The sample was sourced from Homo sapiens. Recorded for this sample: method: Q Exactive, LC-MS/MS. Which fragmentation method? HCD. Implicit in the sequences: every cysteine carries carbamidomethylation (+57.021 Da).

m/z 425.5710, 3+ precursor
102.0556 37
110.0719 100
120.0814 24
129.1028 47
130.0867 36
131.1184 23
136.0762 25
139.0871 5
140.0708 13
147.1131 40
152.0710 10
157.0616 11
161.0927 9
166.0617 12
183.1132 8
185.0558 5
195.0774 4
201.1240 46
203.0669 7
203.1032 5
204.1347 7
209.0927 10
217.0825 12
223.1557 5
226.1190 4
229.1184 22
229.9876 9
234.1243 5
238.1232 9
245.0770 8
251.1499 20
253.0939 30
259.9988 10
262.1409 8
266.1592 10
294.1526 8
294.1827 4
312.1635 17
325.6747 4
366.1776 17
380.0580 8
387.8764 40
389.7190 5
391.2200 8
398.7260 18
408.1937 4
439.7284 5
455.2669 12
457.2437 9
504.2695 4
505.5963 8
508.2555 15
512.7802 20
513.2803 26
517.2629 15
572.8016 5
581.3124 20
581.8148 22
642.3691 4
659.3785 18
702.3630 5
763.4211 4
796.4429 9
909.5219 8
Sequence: IHDLHQRIDK (firm)
Chemical formula: C55H91N19O16
Calculated monoisotopic mass: 1273.6891 Da
Backbone bonds with an ion: 7 of 9
Protein's organism: Homo sapiens
Observed mass: 1273.691 Da
Residues the ladder does not order: Q6-I8
Ions assigned:
147.1131: y1
262.1409: y2
659.3785: y5
796.4429: y6
398.7260: y6^2+
909.5219: y7
455.2669: y7^2+
512.7802: y8^2+
581.3124: y9^2+
387.8764: y9^3+
251.1499: b2
366.1776: b3
129.1028: y1-H2O
130.0867: y1-NH3
389.7190: y6-H2O^2+
504.2695: y8-NH3^2+
572.8016: y9-NH3^2+
223.1557: a2
513.2803: int(QRID)
110.0719: Imm-H
581.8148: y9^2+ 13C